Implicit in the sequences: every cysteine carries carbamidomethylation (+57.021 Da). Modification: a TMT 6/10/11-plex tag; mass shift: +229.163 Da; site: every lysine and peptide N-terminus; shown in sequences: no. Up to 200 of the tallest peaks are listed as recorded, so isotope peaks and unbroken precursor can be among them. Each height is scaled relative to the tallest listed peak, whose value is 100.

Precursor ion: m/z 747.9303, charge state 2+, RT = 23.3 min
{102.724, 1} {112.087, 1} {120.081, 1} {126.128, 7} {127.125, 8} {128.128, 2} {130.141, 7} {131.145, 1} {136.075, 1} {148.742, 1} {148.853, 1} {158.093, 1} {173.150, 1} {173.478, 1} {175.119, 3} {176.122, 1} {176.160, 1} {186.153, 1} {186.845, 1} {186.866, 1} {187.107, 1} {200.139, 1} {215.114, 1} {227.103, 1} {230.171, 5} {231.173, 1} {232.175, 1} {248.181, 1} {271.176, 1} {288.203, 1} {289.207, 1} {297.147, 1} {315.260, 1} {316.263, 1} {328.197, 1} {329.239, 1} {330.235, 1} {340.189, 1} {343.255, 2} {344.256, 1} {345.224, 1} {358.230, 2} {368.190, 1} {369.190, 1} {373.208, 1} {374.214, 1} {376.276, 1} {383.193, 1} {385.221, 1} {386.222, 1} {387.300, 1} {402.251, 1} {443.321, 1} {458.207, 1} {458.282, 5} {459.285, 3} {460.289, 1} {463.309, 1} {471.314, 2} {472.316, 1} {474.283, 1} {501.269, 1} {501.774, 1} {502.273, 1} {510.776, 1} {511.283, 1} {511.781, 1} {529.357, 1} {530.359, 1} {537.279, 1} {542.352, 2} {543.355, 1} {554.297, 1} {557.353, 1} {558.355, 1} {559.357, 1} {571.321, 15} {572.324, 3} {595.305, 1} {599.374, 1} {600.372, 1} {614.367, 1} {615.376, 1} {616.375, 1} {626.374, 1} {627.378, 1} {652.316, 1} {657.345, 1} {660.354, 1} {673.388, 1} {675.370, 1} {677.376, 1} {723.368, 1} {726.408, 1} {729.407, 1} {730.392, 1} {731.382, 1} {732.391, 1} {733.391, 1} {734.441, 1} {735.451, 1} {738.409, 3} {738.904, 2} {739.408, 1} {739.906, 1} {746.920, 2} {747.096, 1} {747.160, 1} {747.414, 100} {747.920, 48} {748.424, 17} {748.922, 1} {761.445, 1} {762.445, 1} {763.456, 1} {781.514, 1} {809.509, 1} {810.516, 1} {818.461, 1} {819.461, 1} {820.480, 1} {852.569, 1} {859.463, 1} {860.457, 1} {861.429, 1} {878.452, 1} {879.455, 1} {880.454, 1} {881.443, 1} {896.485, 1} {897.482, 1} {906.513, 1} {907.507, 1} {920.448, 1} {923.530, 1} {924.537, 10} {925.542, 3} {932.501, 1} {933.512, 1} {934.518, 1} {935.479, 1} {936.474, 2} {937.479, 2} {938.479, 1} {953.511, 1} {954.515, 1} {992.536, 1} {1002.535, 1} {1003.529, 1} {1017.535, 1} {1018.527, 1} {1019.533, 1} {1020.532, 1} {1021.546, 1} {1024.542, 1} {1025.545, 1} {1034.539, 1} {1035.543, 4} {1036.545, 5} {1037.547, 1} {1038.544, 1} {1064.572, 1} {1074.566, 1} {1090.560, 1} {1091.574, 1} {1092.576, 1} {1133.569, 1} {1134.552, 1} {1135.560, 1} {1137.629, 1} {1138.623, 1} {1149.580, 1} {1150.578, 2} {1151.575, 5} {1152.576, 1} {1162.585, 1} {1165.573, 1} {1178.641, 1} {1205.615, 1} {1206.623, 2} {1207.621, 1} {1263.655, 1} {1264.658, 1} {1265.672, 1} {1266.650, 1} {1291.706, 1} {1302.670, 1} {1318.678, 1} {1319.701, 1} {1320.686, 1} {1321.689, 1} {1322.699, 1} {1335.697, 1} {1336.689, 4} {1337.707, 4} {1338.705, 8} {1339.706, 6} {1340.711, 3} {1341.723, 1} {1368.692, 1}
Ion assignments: y1 (175.12), y3 (345.22), y5 (571.32), y8 (896.49), y9 (953.51), y10 (1024.54), y11 (1137.63), b1 (358.23), b2 (471.31), b3 (542.35), b4 (599.37), b6 (809.51), b7 (924.54), y1-NH3 (158.09), y2-NH3 (215.11), y3-NH3 (328.20), y5-NH3 (554.30), y8-NH3 (879.46), y9-NH3 (936.47), b7-NH3 (907.51), a1 (330.24), a2 (443.32), a6 (781.51), internal-PEL (340.19), internal-GPLD (383.19), imm. R-NH3 (112.09), tag ion (230.17), reporter ion (126.13), reporter ion (127.13), reporter ion (128.13), reporter ion (130.14), reporter ion (131.15), y1+i (176.12), tag ion+i (231.17), tag ion+2i (232.18), b2+i (472.32), b3+i (543.36), y5+i (572.32), b4+i (600.37), b6+i (810.52), y8-NH3+i (880.45), y8+i (897.48), b7+i (925.54), y9-NH3+i (937.48), y9-NH3+2i (938.48), y9+i (954.52), y10+i (1025.55), y11+i (1138.62)
Match: QLAGPLDPELGR
Reliability: 95%
Modified residues: only the fixed ones
Monoisotopic mass: 1493.8405 Da
Precursor mass error: +3.7 ppm
Protein: Nucleoside diphosphate kinase (CHLRE_12g558700v5, A8JGW5)
Organism: Chlamydomonas reinhardtii
Measured neutral mass: 1493.846 Da
Residues whose order the peaks leave open: P5-L6, P8-E9, L10-G11
Likely co-fragmented peptide: IDVGFGNSANLR/2 at m/z 746.41, with y2 (288.20), b2 (458.28), b3 (557.35), y7 (731.38), b5 (761.45), b6 (818.46), y8 (878.45), b7 (932.50), b8 (1019.53), y10 (1034.54)

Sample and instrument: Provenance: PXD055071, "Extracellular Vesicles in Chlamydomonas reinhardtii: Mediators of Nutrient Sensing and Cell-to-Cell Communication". Taxonomy: Chlamydomonas reinhardtii. Conditions of this sample: material: extracellular vesicles from culture medium. Cleaved with trypsin. Mass spectrometer Orbitrap Fusion, fragmentation HCD.